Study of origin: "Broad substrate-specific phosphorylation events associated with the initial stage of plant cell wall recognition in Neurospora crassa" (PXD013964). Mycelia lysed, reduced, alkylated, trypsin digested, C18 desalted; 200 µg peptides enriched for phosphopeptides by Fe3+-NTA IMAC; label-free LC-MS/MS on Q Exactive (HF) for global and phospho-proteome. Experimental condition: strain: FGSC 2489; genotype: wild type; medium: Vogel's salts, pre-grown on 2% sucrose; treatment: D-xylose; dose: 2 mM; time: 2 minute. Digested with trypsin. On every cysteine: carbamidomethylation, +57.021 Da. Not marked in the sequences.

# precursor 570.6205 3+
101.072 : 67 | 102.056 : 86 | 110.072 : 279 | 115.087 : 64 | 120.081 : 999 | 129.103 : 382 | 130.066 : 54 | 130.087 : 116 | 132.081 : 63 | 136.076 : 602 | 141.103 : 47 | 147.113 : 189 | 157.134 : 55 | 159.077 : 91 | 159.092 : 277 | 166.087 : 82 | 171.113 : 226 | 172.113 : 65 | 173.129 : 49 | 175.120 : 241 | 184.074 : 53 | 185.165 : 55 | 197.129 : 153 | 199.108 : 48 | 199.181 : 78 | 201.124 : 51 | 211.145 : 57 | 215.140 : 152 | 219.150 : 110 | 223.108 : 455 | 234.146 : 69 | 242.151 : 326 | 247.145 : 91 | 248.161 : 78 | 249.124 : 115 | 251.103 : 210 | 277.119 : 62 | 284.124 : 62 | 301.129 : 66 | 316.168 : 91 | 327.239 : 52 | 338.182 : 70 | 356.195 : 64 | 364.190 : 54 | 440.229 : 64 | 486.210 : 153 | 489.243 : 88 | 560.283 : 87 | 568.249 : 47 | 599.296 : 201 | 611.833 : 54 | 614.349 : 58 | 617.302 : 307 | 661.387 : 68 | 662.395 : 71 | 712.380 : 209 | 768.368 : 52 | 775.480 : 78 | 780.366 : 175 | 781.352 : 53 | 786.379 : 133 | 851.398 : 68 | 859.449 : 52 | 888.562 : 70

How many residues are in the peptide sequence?
15 amino acid residues.

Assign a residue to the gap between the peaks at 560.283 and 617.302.
Gap 57.019: glycine (G), residue mass 57.021.

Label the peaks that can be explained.
101.072 = immonium Q | 110.072 = immonium H | 120.081 = immonium F | 136.076 = immonium Y | 175.120 = y1 | 301.129 = b2 | 486.210 = b4 | 489.243 = y4 | 560.283 = y5 | 599.296 = b5 | 617.302 = y6 | 712.380 = b6 | 768.368 = b14^2+ | 780.366 = y7 | 851.398 = y8 | 859.449 = b7

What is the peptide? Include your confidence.
  HYNAIIFAYGAAQDR, firm

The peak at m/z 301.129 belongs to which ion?
The ion at m/z 301.129 is b2, corresponding to the first 2 residues (HY), charge 1+.